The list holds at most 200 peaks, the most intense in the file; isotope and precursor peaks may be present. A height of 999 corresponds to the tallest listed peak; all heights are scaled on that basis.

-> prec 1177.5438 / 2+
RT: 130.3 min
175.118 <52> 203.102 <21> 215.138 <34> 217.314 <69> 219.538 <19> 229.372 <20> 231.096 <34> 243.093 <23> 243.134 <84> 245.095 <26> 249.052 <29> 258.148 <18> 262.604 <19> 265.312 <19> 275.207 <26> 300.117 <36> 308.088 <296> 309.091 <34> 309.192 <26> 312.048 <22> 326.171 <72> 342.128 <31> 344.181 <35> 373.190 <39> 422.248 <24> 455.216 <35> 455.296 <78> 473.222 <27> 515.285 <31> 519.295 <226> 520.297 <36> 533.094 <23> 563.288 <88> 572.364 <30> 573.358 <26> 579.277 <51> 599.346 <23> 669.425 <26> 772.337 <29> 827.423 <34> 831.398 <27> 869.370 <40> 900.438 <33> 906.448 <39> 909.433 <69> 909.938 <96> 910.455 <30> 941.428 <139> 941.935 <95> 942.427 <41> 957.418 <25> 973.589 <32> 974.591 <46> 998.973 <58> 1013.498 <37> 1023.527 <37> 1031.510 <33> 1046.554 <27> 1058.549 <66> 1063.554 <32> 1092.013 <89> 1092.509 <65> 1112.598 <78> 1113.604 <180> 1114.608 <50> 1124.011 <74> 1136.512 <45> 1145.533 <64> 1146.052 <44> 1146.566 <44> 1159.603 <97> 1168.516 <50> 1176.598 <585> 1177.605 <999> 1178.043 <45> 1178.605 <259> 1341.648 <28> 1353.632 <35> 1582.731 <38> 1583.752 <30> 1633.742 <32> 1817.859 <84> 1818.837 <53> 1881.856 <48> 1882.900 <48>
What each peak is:
519.295,y4
941.428,y16²⁺
909.938,y16-CH4SO²⁺ iso1
941.935,y16²⁺ iso1
1817.859,y16-CH4SO
243.134,b2
455.296,y4-CH4SO
326.171,b3-H2O
909.433,y16-CH4SO²⁺
1145.533,precursor-CH4SO²⁺
1881.856,y16
373.190,internal-PM(ox)K
1582.731,y13
300.117,internal-PSD
520.297,y4 iso1
455.216,b4-H2O
344.181,b3
1353.632,y11
215.138,a2
772.337,b7
473.222,b4
1046.554,y9-CH4SO
669.425,y6-CH4SO
275.207,y2
Best candidate: IETEPSDTQENDDFTLPM(ox)KK
Posterior probability: 90%
Modified residues: oxidation on M18; Elemental formula: C99H156N24O40S; Species: Danio rerio

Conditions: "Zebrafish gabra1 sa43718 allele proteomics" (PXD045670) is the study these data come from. The specimen is from Danio rerio. The sample: material: whole brain homogenate. Enzyme used for proteolysis: trypsin. The instrument used was Q Exactive.